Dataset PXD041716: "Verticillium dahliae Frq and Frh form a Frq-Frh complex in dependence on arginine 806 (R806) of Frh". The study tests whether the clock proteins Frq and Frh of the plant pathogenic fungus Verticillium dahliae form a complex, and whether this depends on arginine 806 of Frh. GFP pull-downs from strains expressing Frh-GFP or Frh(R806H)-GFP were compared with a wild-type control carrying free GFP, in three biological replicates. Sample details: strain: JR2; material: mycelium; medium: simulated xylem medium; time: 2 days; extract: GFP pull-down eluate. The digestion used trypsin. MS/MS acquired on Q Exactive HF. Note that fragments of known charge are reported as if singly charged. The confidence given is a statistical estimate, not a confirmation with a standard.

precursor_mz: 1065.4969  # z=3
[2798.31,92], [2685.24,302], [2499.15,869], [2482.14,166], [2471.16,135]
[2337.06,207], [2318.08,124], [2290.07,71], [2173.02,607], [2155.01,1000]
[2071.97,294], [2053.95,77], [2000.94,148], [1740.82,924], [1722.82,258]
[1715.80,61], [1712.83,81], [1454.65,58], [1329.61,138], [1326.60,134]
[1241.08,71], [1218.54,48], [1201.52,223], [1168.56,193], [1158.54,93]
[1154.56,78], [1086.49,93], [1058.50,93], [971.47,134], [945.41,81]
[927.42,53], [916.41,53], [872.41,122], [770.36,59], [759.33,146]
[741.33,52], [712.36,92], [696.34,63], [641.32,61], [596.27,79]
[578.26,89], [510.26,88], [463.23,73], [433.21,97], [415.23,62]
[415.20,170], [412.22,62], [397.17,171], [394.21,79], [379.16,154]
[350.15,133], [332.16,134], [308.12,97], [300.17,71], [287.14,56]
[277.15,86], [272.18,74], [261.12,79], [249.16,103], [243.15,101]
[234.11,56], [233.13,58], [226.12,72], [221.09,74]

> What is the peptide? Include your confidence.
TAGGKPEAC(+57.02)VDDKPQSVPYATYYWLYGSA (0.99)

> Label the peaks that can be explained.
[(234.11, "y3"), (397.17, "y4"), (510.26, "y5"), (696.34, "y6"), (1454.65, "y12"), (287.14, "b4"), (415.23, "b5"), (641.32, "b7"), (712.36, "b8"), (971.47, "b10"), (1086.49, "b11"), (1201.52, "b12"), (1329.61, "b13"), (1740.82, "b17"), (2000.94, "b19"), (2071.97, "b20"), (2173.02, "b21"), (1168.56, "b22^2"), (2499.15, "b23"), (2685.24, "b24"), (2798.31, "b25"), (379.16, "y4-H2O"), (1722.82, "b17-H2O"), (2053.95, "b20-H2O"), (2155.01, "b21-H2O"), (2318.08, "b22-H2O"), (2482.14, "b23-NH3"), (1241.08, "b23-H2O^2"), (1058.50, "a11"), (1712.83, "a17"), (2471.16, "a23"), (221.09, "int YG"), (226.12, "int PQ"), (233.13, "int PY-CO"), (243.15, "int GGK"), (249.16, "int LY-CO"), (261.12, "int PY"), (272.18, "int WL-CO"), (277.15, "int LY"), (300.17, "int WL"), (308.12, "int YGS"), (332.16, "int PYA"), (350.15, "int YW"), (412.22, "int GKPE"), (433.21, "int PYAT"), (463.23, "int YWL"), (596.27, "int PYATY"), (759.33, "int PYATYY")]

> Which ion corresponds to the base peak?
The ion observed at m/z 2155.01 is b21-H2O. It represents the first 21 residues (TAGGKPEACVDDKPQSVPYAT), charge 1+ after loss of water.

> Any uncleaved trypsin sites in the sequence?
No, none.